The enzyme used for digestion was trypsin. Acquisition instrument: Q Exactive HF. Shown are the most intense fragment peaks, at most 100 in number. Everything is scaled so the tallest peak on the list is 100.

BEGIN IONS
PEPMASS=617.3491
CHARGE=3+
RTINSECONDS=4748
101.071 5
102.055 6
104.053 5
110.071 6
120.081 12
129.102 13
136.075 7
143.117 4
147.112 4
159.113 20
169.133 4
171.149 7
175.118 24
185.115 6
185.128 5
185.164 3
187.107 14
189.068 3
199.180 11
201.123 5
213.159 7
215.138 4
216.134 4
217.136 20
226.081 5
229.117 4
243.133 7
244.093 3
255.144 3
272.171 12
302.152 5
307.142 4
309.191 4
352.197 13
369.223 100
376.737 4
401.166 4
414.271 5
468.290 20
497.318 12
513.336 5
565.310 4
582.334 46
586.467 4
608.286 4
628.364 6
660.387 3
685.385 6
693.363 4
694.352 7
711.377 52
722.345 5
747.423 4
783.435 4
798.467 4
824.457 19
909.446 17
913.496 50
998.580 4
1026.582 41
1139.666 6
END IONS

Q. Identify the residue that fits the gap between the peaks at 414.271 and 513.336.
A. The interval measures 99.065 and matches valine (V), residue mass 99.068.

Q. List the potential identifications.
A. KSVVVN(+0.98)GIDLLENVPPR, 99%

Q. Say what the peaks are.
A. y1 +R = 175.118, y2 +P = 272.171, y3 +P = 369.223, y3^2+ = 185.115, y4 +V = 468.290, y5 +N = 582.334, y6 +E = 711.377, y7 +L = 824.457, b2 +KS = 216.134, b4 +VV = 414.271, b5 +V = 513.336, b6 +N(+0.98) = 628.364, b7 +G = 685.385, b8 +I = 798.467, b9 +D = 913.496, b10 +L = 1026.582, b11 +L = 1139.666, y2-17 = 255.144, y3-17 = 352.197, y5-17 = 565.310, y6-18 = 693.363, y6-17 = 694.352, a10 = 998.580, int. SV-28 = 159.113, int. SV = 187.107, int. ID-28 = 201.123, int. LE-28 = 215.138, int. EN-18 = 226.081, int. ID = 229.117, int. LE = 243.133, int. EN = 244.093, int. N(+0.98)GID = 401.166, imm(E) = 102.055

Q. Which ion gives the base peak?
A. Ion: y3. m/z: 369.223. Corresponds to the last 3 residues (PPR), charge 1+.

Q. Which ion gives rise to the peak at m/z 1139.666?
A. m/z: 1139.666 | Ion: b11 | Description: the first 11 residues (KSVVVNGIDLL), charge 1+

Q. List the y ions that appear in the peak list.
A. y1, y2, y3, y4, y5, y6 and y7.

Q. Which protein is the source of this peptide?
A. Coronin-2B (Coro2b, Q8BH44), residues 417 to 433.